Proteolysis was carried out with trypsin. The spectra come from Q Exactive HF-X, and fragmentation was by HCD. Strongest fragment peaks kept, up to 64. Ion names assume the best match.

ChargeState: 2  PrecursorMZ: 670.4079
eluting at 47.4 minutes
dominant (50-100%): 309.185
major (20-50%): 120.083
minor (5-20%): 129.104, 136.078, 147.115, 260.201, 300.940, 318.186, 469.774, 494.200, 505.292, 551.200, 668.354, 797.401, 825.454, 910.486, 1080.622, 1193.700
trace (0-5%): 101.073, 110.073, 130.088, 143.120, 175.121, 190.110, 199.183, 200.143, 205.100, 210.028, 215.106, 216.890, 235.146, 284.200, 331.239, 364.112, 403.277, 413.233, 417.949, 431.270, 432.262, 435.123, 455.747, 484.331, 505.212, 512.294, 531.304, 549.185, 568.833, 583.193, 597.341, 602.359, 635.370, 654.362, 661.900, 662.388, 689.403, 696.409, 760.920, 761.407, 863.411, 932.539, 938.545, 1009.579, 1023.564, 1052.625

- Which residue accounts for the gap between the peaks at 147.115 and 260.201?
  Gap of 113.086 observed, consistent with residue mass 113.084 for leucine or isoleucine (L/I).

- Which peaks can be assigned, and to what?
  129.104 y1-H2O | 130.088 y1-NH3 | 147.115 y1 | 260.201 y2 | 331.239 y3 | 413.233 b7 2+ | 469.774 b8 2+ | 484.331 b4 | 505.292 b9 2+ | 661.900 precursor-NH3 2+ | 696.409 b6 | 825.454 b7 | 938.545 b8 | 1009.579 b9 | 1052.625 y10-H2O | 1080.622 b10 | 1193.700 b11

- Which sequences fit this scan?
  {"RLLTPDEIAAIK": "99%"}